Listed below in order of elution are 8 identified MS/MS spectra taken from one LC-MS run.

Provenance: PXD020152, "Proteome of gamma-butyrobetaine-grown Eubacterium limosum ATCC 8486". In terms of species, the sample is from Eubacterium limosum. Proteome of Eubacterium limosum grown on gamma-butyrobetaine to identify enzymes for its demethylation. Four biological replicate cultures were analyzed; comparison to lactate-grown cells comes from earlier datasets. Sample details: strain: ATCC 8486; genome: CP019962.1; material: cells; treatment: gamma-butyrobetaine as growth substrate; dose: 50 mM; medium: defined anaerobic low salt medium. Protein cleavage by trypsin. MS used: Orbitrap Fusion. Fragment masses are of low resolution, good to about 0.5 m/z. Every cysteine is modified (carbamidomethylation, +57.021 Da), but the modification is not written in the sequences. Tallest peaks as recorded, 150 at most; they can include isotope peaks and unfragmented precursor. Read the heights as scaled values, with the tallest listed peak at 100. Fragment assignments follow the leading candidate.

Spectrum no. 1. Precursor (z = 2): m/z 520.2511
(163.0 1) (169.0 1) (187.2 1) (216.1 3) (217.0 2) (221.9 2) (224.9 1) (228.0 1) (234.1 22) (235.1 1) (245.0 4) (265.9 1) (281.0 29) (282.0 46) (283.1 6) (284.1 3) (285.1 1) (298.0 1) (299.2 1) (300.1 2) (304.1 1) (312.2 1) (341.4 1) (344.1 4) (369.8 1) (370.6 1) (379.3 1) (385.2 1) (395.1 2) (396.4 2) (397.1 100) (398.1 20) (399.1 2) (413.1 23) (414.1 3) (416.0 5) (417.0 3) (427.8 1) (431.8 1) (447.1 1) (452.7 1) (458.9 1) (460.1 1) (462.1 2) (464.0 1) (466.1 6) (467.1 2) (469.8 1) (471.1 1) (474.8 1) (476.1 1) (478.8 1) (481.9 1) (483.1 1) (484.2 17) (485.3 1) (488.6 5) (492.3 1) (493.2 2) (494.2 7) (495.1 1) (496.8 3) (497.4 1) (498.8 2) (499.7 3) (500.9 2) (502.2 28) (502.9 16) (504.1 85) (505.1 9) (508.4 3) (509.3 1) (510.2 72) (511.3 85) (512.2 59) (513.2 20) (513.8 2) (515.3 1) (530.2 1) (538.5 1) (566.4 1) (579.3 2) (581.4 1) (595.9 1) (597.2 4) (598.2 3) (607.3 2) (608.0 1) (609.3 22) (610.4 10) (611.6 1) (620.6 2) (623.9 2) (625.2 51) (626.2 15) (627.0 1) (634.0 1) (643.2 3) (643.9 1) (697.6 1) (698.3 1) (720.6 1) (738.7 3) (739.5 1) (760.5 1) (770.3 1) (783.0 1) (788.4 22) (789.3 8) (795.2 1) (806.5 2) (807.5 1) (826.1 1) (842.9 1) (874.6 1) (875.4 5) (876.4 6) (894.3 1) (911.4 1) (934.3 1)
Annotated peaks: {"234.1": "y2", "397.1": "y3", "510.2": "y4", "609.3": "y5", "643.2": "b6", "806.5": "b7", "216.1": "y2-H2O", "413.1": "b4-H2O", "625.2": "b6-H2O", "788.4": "b7-H2O", "875.4": "b8-H2O", "502.2": "a5", "511.3": "precursor-H2O++", "398.1": "y3 13C", "414.1": "b4-H2O 13C", "610.4": "y5 13C", "626.2": "b6-H2O 13C", "789.3": "b7-H2O 13C", "807.5": "b7 13C"}
Peptide: EGDEVIYSK 99%
PTMs: none
Molecular formula: C45H70N10O18
Cleavages seen: 4 of 8

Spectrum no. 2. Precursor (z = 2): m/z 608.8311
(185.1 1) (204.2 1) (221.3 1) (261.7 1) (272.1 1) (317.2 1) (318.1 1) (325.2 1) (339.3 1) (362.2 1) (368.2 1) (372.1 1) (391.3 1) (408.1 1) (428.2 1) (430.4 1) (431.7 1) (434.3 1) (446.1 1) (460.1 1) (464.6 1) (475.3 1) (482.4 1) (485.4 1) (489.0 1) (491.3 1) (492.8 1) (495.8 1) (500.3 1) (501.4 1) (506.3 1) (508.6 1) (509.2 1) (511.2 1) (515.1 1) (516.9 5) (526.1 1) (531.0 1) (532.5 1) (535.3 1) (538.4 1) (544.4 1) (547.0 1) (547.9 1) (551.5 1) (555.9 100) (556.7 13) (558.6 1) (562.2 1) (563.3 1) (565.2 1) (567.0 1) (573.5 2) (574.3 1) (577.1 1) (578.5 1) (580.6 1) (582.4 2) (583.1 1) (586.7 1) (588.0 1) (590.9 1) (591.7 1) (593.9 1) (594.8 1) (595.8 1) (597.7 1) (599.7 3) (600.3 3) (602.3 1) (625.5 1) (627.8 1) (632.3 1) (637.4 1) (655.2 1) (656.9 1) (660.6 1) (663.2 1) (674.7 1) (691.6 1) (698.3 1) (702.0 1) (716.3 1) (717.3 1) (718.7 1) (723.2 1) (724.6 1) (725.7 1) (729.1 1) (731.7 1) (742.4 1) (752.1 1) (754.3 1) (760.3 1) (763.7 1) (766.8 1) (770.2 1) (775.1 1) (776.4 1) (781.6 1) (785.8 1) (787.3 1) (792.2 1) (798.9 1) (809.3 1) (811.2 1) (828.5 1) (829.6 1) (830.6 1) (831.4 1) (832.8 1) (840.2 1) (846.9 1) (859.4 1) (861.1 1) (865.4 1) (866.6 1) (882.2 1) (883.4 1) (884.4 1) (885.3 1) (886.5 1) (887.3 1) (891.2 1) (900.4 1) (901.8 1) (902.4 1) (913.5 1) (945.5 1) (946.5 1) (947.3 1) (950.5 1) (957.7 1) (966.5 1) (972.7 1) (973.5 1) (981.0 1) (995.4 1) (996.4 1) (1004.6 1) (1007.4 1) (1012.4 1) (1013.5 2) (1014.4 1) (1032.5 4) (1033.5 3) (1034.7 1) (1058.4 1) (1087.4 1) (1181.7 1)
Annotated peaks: {"1032.5": "y10", "516.9": "y10++", "599.7": "precursor-H2O++", "1033.5": "y10 13C"}
Peptide: AISNNDTALLGK 90%
PTMs: none
Molecular formula: C51H89N15O19
Cleavages seen: 1 of 11

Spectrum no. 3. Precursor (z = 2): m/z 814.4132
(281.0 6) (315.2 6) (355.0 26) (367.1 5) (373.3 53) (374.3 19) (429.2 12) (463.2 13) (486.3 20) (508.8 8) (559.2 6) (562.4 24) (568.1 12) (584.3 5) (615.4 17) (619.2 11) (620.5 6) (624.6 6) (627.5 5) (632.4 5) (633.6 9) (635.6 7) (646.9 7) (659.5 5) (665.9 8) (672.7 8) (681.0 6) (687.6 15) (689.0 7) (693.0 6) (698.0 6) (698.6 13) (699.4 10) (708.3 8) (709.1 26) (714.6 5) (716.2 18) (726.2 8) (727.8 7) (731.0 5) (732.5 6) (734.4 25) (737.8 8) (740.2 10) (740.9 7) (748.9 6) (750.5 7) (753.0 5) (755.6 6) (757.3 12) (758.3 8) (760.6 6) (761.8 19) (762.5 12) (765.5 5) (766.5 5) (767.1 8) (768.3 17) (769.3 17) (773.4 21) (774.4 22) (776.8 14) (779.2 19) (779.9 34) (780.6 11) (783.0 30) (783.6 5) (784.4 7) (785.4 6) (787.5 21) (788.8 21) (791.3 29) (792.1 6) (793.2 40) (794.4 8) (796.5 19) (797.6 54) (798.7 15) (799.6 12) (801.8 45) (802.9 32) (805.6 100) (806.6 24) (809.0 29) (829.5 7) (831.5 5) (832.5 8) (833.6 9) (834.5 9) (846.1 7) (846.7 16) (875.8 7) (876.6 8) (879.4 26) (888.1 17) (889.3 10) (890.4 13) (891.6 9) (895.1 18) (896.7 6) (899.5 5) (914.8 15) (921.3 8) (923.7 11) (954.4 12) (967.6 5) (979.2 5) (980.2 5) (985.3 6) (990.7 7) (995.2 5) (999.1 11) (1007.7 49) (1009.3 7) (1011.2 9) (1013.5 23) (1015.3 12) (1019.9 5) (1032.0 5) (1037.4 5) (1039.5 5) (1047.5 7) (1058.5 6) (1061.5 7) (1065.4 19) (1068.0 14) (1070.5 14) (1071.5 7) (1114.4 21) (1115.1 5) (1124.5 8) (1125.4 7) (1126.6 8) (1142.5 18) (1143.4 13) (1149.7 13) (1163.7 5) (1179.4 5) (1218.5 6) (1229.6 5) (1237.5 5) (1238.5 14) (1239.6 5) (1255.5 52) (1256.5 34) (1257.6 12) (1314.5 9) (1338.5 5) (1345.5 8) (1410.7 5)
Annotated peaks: {"373.3": "y3", "486.3": "y4", "714.6": "y6", "1070.5": "y10", "1314.5": "y12", "429.2": "b4", "1142.5": "b11", "1255.5": "b12", "768.3": "b8-H2O", "1124.5": "b11-H2O", "1237.5": "b12-H2O", "1238.5": "b12-NH3", "615.4": "y5 or b6", "1013.5": "y9 or b10", "805.6": "precursor-H2O++", "374.3": "y3 13C", "1071.5": "y10 13C", "1143.4": "b11 13C", "1239.6": "b12-NH3 13C", "1256.5": "b12 13C"}
Peptide: VITDEGGNQVELPEK 99%
PTMs: none
Molecular formula: C69H114N18O27
Cleavages seen: 6 of 14

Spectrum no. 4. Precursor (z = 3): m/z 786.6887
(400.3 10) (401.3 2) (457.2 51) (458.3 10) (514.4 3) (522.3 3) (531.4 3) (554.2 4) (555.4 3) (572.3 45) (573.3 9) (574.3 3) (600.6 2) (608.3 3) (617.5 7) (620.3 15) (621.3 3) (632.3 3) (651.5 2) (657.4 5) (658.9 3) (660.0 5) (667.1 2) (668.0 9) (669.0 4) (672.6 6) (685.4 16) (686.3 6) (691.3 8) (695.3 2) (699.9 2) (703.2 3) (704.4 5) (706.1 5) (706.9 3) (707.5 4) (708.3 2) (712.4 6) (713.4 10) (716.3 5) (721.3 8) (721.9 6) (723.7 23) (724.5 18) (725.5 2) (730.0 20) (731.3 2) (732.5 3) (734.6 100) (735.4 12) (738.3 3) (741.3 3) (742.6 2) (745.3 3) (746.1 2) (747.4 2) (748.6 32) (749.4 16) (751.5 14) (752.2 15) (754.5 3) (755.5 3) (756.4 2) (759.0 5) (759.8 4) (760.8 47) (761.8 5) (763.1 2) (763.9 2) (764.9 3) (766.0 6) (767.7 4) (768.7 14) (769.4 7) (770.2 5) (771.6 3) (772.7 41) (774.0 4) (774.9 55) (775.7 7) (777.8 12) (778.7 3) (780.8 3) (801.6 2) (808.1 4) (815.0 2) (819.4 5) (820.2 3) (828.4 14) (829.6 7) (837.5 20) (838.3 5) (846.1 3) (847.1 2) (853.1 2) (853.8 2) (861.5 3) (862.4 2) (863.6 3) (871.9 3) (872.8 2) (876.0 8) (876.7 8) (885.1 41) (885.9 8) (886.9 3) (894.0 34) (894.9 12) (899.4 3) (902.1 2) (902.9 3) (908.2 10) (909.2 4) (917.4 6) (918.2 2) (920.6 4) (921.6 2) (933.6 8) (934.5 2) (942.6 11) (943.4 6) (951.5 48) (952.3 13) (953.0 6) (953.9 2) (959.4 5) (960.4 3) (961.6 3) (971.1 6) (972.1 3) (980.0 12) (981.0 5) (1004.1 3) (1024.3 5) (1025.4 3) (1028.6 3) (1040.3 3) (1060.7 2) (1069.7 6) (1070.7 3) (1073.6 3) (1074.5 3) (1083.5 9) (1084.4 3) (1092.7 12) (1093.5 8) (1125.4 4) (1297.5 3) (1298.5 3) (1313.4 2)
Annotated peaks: {"400.3": "y3", "457.2": "y4", "572.3": "y5", "685.4": "y6", "933.6": "y8", "668.0": "y12++", "861.5": "b8", "1125.4": "b10", "1297.5": "b12", "837.5": "b15++", "894.0": "b16++", "951.5": "b17++", "980.0": "b18++", "1092.7": "b20++", "777.8": "b14-H2O++", "828.4": "b15-H2O++", "885.1": "b16-H2O++", "942.6": "b17-H2O++", "1083.5": "b20-H2O++", "713.4": "b13++ or y19+++", "401.3": "y3 13C", "458.3": "y4 13C", "573.3": "y5 13C", "686.3": "y6 13C", "934.5": "y8 13C"}
Peptide: GYMTTVHAYTGDQM[Oxidation]TLDGPQR 95%
PTMs: oxidation on M14
Molecular formula: C99H152N28O35S2
Cleavages seen: 10 of 20

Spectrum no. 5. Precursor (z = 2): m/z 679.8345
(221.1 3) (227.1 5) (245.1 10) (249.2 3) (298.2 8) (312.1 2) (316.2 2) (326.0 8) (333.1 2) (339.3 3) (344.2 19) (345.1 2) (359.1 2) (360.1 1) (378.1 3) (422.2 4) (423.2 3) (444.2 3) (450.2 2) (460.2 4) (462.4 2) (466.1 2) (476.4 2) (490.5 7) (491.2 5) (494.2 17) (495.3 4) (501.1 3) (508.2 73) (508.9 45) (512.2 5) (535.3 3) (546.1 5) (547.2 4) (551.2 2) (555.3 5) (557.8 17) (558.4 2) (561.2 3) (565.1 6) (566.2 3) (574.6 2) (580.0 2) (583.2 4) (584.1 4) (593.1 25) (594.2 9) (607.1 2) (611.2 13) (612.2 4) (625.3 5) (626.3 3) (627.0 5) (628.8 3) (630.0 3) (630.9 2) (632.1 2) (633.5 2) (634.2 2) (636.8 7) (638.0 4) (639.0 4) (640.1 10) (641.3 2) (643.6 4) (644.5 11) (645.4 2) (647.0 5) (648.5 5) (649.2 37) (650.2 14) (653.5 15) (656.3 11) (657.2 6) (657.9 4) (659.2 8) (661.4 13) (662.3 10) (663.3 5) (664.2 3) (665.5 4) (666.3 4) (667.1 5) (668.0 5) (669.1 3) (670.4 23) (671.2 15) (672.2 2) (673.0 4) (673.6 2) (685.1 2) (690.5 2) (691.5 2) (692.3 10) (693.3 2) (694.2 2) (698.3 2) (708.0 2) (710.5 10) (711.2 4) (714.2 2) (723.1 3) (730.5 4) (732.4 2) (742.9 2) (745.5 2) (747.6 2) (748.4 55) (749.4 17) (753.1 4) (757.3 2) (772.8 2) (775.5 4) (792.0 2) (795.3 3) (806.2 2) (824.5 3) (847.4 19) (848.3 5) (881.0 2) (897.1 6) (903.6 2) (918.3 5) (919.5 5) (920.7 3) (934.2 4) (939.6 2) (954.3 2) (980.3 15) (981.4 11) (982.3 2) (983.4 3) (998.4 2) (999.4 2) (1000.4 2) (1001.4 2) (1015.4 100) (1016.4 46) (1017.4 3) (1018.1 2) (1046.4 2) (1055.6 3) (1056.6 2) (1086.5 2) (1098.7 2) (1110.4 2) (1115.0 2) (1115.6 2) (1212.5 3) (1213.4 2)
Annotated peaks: {"422.2": "y3", "535.3": "y4", "649.2": "y5", "748.4": "y6", "847.4": "y7", "1015.4": "y9", "508.2": "y9++", "557.8": "y10++", "245.1": "b2", "344.2": "b3", "512.2": "b5", "611.2": "b6", "710.5": "b7", "227.1": "b2-H2O", "494.2": "b5-H2O", "692.3": "b7-H2O", "919.5": "b9-H2O", "495.3": "b5-H2O 13C", "612.2": "b6 13C", "650.2": "y5 13C", "693.3": "b7-H2O 13C", "749.4": "y6 13C", "848.3": "y7 13C", "1016.4": "y9 13C"}
Peptide: EDVPAVVNLCDK 99%
PTMs: only the fixed ones
Molecular formula: C57H95N15O21S
Cleavages seen: 7 of 11

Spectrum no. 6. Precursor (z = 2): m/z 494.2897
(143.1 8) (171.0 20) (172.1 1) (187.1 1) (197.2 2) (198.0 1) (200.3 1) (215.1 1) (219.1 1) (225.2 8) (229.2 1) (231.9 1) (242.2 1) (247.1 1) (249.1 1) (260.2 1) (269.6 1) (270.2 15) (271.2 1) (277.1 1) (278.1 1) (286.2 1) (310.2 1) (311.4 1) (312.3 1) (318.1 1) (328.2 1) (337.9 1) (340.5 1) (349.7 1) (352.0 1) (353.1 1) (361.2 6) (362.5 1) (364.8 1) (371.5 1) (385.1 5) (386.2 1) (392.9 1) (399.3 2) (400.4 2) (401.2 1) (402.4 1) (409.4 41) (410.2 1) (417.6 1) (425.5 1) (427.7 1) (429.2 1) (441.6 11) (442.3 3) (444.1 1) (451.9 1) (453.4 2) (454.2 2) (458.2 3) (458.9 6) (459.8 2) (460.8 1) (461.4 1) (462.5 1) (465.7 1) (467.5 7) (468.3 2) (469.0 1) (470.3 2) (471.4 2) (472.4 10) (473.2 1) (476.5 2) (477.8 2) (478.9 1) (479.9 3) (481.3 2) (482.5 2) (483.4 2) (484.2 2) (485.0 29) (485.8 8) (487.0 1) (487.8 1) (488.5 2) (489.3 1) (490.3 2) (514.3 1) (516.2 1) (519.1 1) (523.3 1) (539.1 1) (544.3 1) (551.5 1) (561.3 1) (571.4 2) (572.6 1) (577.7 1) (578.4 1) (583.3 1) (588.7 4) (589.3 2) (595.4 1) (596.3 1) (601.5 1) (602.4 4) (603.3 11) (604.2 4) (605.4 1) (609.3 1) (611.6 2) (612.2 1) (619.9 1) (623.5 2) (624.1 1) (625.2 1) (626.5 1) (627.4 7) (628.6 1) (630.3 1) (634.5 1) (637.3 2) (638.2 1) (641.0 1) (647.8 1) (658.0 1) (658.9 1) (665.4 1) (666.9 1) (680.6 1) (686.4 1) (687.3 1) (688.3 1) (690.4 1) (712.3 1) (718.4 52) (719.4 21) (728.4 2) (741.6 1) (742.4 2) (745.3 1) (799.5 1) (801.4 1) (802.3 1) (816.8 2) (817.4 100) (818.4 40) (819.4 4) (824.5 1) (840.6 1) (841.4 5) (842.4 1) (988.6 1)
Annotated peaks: {"361.2": "y3", "603.3": "y5", "718.4": "y6", "817.4": "y7", "409.4": "y7++", "171.0": "b2", "270.2": "b3", "385.1": "b4", "627.4": "b6", "728.4": "b7", "841.4": "b8", "472.4": "y4-H2O", "481.3": "b5-NH3", "143.1": "a2", "485.0": "precursor-H2O++", "386.2": "b4 13C", "473.2": "y4-H2O 13C", "604.2": "y5 13C", "628.6": "b6 13C", "719.4": "y6 13C", "818.4": "y7 13C", "842.4": "b8 13C"}
Peptide: GIVDIETLK 99%
PTMs: none
Molecular formula: C44H78N10O15
Cleavages seen: 6 of 8

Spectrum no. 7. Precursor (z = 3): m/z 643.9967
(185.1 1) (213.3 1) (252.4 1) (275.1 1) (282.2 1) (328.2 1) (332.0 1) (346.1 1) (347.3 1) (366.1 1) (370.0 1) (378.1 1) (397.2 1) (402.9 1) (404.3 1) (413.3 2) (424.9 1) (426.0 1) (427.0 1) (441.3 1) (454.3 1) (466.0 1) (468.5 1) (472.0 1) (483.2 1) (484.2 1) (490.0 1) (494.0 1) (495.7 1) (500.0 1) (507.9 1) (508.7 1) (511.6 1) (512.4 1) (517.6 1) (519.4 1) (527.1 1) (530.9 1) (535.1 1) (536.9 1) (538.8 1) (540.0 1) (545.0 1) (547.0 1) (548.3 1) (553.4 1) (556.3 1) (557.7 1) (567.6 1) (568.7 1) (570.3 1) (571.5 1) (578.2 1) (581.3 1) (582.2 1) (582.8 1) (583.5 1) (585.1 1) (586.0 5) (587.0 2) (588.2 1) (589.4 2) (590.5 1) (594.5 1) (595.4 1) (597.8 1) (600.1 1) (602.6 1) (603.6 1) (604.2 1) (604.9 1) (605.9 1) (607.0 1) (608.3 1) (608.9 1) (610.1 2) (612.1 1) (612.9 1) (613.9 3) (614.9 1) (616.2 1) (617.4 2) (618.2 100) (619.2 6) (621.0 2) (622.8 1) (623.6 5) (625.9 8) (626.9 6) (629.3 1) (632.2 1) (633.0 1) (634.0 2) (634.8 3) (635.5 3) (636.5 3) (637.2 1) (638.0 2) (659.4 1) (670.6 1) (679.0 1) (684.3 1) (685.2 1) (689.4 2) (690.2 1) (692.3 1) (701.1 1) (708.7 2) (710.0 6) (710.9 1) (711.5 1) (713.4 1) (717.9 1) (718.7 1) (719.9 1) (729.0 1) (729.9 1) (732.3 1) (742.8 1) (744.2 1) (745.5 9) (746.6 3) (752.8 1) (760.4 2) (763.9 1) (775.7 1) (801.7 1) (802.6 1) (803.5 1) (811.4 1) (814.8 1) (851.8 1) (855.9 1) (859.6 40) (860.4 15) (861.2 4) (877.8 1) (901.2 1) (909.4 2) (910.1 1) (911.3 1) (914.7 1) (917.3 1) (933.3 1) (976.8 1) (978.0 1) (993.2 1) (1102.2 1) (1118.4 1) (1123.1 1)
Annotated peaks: {"586.0": "y11++", "636.5": "y12++", "710.0": "y13++", "745.5": "y14++", "859.6": "y16++", "634.8": "b12++"}
Peptide: LVDIAFTGVDHVDVAACK 99%
PTMs: only the fixed ones
Molecular formula: C85H136N22O27S
Cleavages seen: 6 of 17

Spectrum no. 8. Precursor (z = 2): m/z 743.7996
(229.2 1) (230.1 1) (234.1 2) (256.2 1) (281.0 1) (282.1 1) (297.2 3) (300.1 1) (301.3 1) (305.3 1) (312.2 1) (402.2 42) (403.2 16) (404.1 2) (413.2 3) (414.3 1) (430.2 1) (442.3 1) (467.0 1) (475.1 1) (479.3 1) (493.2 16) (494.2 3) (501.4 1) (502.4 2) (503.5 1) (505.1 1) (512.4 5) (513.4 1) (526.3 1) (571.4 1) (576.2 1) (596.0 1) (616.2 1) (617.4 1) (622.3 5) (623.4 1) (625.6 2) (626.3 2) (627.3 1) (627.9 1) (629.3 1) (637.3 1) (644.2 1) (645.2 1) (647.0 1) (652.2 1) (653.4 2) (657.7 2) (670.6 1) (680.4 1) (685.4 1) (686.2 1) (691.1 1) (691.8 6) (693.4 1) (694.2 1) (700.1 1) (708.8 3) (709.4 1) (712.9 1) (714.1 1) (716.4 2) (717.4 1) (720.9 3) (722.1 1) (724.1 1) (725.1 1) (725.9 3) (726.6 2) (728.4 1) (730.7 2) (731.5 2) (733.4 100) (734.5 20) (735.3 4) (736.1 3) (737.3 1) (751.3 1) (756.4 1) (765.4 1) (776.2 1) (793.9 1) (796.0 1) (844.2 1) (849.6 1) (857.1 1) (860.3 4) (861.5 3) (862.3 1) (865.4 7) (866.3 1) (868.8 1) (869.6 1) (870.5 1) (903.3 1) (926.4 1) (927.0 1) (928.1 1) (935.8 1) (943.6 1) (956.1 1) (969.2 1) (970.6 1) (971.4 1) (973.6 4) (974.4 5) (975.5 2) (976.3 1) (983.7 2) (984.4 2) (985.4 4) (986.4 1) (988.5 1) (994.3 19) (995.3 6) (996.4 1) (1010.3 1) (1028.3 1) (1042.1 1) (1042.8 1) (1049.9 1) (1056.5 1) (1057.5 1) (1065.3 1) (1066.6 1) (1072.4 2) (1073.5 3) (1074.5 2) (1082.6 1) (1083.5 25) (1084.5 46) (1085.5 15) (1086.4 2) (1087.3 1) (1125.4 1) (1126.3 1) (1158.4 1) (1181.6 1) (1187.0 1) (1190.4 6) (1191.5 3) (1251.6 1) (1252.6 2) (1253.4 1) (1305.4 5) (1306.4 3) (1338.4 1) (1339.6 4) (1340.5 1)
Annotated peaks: {"297.2": "y2", "493.2": "y4", "622.3": "y5", "865.4": "b7", "994.3": "b8", "1190.4": "b10", "1305.4": "b11", "1073.5": "b9-H2O", "494.2": "y4 13C", "623.4": "y5 13C", "866.3": "b7 13C", "995.3": "b8 13C", "1074.5": "b9-H2O 13C", "1191.5": "b10 13C", "1306.4": "b11 13C"}
Peptide: MVMDCVEEPVDY 99%
PTMs: only the fixed ones
Molecular formula: C62H95N13O23S3
Cleavages seen: 4 of 11